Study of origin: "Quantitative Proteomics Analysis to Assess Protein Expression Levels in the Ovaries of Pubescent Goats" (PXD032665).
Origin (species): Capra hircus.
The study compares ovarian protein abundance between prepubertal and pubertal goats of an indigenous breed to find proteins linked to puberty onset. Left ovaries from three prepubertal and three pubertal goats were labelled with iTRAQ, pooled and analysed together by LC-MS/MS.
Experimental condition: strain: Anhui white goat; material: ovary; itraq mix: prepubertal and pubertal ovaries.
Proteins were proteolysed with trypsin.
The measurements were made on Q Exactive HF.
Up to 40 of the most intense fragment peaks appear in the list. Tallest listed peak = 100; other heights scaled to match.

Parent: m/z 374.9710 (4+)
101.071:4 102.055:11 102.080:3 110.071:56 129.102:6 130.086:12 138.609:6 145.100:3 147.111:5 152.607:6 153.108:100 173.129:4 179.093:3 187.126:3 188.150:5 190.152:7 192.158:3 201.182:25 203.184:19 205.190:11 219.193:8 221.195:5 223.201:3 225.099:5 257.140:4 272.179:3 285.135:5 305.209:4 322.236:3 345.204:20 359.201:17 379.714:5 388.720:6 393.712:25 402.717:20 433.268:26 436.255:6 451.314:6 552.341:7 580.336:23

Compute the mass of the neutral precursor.
1495.855 Da, i.e. (m/z − 1.00728) × 4.

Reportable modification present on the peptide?
Yes, list an iTRAQ 8-plex tag on the N-terminus and an iTRAQ 8-plex tag on K7.

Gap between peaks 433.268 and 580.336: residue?
The gap is 147.068, which matches phenylalanine (F), residue mass 147.068.

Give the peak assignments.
{"y1 +K[iTRAQ8plex]": 451.314, "b1 +[iTRAQ8plex]-Q": 433.268, "b2 +F": 580.336, "b3++ +H": 359.201, "b4++ +S": 402.717, "b4-H2O++": 393.712, "a2": 552.341, "immonium Q": 101.071, "immonium E": 102.055, "immonium H": 110.071, "tag ion": 305.209}

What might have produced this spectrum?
{"[iTRAQ8plex]-QFHSLEK[iTRAQ8plex]": "near certain"}